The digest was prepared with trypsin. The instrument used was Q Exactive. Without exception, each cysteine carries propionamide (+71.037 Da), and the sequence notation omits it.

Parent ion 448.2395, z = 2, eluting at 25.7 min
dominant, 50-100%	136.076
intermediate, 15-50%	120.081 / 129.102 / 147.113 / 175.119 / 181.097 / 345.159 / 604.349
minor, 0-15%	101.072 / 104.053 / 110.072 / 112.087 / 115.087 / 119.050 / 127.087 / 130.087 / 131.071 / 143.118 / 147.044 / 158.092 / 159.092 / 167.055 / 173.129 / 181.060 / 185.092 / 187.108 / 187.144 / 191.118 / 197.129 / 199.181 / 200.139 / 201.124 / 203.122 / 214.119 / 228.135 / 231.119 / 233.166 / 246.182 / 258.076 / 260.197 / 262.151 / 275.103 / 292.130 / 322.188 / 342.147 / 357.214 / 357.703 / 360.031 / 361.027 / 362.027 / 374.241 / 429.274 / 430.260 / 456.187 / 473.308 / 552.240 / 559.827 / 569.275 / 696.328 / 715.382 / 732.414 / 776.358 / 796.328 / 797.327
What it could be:
#1 YQMVNIK (high)
PTMs: none | Mass error: +1.3 ppm | Precursor neutral mass: 894.464 Da | Stretches of unproven order: none
Fragment matches: 101.072 immonium Q, 104.053 immonium M, 129.102 y1-H2O, 130.087 y1-NH3, 136.076 immonium Y, 147.113 y1, 200.139 int NI-CO, 214.119 int VN, 228.135 int NI, 260.197 y2, 275.103 b2-NH3, 292.130 b2, 345.159 int MVN, 357.214 y3-NH3, 374.241 y3, 473.308 y4, 604.349 y5, 715.382 y6-NH3, 732.414 y6